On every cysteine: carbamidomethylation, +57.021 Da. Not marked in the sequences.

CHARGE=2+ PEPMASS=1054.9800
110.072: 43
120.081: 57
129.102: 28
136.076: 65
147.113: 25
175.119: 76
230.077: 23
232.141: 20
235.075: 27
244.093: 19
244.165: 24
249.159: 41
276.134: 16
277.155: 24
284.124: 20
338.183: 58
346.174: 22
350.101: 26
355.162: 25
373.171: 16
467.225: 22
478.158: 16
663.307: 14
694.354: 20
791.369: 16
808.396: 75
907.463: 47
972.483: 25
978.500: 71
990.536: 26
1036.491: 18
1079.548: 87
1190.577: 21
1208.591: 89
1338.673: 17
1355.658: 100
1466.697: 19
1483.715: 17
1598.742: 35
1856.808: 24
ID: LYSM(+15.99)DQFETAVNNLEYR
Confidence: high, 99%
PTMs: oxidation on M4
Molecular formula: C92H137N23O32S
Precursor error: -3.1 ppm
Explained intensity: 75%
Bonds covered: 13 of 16
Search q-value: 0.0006
Neutral mass: 2107.945 Da
Interpreted peaks: F immonium at 120.081, Y immonium at 136.076, y1 at 175.119, internal SM(+15.99) at 235.075, internal DQ at 244.093, a2 at 249.159, internal QF at 276.134, b2 at 277.155, y2 at 338.183, b3-H2O at 346.174, internal SM(+15.99)D at 350.101, y3 at 467.225, internal SM(+15.99)DQ at 478.158, y5 at 694.354, y6-NH3 at 791.369, y6 at 808.396, y7 at 907.463, y8 at 978.500, y9 at 1079.548, y10-H2O at 1190.577, y10 at 1208.591, y11 at 1355.658, y12-NH3 at 1466.697, y12 at 1483.715, y13 at 1598.742

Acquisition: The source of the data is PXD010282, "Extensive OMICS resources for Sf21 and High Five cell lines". Species in the dataset: Spodoptera frugiperda and Trichoplusia ni. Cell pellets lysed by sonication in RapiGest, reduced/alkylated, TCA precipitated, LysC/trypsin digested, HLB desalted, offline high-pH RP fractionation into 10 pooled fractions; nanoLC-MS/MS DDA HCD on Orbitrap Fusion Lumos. Sample details: strain: Sf21; material: cells; extract: tryptic peptides, high pH reversed-phase prefractionated; method: MaxQuant Andromeda peak list, HCD FTMS. Digestion: trypsin. Fragments with a clear isotope pattern were recalculated as singly charged ions.